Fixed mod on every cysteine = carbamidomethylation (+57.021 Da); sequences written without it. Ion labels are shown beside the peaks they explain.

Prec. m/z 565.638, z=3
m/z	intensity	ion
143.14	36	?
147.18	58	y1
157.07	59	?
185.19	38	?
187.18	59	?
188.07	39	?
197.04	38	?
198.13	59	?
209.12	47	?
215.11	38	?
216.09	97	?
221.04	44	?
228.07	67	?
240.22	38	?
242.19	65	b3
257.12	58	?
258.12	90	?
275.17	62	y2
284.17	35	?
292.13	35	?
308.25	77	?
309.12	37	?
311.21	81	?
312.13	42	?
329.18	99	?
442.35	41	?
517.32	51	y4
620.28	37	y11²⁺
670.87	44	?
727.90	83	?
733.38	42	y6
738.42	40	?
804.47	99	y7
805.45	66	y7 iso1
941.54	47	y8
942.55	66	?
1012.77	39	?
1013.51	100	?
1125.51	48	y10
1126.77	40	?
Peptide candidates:
#1 GAINTIIAHATDELQK, 99%
Formula: C73H123N21O25 | Matched intensity: 26% | Cleavages seen: 9 of 15 | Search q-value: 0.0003 | Protein match: Acyl-CoA dehydrogenase (AB1Y20_015224, A0AB34JW50) | Residues whose order the peaks leave open: G1-I3, N4-T5, I7-A8, T11-D12, E13-L14

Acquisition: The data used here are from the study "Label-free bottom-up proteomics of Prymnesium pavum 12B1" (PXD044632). The sample under study is from Prymnesium parvum. Sample conditions: strain: 12B1; material: lyophilized cell pellet; extract: tryptic peptides (urea/SDS lysate). Digestion protease: trypsin. Instrument: Orbitrap Fusion, HCD. MS2 resolution: low (0.5 m/z tolerance).